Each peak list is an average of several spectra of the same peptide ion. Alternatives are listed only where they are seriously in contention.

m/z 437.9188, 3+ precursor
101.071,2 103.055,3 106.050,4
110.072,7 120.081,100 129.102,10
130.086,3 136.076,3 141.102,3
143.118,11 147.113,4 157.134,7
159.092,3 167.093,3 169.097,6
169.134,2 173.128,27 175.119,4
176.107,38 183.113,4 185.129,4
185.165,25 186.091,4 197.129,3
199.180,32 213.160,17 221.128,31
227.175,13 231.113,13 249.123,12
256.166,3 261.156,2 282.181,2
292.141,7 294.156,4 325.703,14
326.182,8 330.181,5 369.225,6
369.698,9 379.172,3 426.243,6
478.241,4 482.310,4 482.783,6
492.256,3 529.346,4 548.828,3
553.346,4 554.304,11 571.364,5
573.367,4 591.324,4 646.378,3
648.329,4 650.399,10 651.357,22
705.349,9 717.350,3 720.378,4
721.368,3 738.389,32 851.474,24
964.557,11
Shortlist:
1. FTVLISPH(cam)VNK (prob. 99%)
Mods: carbamidomethylation on H8 | Calculated monoisotopic mass: 1310.7347 Da | Matched intensity: 67% | Order not fixed by the main ion series: F1-T2, H8-V9
Fragment ions: imm F = 120.081 | int. LI-CO = 199.180 | y6 = 738.389 | a2 = 221.128 | int. VL-CO = 185.165 | y7 = 851.474 | y5 = 651.357 | int. VL = 213.160 | b2-H2O = 231.113 | int. LI = 227.175 | b2 = 249.123 | y4 = 554.304 | y8 = 964.557 | y1-H2O = 129.102 | y6++ = 369.698 | y5++ = 326.182 | imm H = 110.072 | int. PH(cam) = 292.141 | y8++ = 482.783 | y7++ = 426.243 | b3-H2O = 330.181 | y1 = 147.113 | int. H(cam)V = 294.156 | y6-H2O = 720.378 | int. SPH(cam)V = 478.241 | y1-NH3 = 130.086 | int. SPH(cam) = 379.172 | y6-NH3 = 721.368 | int. ISPH(cam) = 492.256 | y2 = 261.156

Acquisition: organism=Escherichia coli. These are HCD spectra.